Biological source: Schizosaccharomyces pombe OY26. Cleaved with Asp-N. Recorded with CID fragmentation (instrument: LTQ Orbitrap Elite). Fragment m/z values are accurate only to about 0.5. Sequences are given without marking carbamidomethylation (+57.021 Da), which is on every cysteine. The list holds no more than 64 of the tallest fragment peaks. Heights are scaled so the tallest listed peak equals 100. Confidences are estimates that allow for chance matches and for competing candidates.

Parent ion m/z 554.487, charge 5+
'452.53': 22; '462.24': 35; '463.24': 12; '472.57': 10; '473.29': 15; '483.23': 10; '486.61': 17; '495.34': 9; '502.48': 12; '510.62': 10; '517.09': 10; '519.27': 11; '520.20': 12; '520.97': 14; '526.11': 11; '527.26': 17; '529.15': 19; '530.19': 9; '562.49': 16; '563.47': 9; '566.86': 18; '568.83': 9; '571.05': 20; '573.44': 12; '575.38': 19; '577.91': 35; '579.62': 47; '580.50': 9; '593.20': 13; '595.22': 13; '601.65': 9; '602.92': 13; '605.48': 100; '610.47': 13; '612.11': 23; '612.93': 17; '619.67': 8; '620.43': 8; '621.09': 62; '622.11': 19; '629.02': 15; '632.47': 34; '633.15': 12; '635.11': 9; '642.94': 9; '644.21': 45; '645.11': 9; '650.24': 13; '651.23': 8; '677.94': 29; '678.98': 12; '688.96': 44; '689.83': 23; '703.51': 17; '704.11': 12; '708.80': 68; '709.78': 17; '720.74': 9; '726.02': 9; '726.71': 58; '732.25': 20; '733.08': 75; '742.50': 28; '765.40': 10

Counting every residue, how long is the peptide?
The peptide has 24 residues.

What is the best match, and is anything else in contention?
DDKPFRVLSVEEIEAHLQSIAEKD, secure, 99%

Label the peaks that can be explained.
b12++ at 708.80, b10++ at 579.62, y4+ at 462.24, y5+ at 575.38, y4+ 13C at 463.24

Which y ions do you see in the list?
y4 and y5.

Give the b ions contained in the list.
b10 and b12.

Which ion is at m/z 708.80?
Assignment for m/z 708.80: b12++, i.e. the first 12 residues (DDKPFRVLSVEE), charge 2+.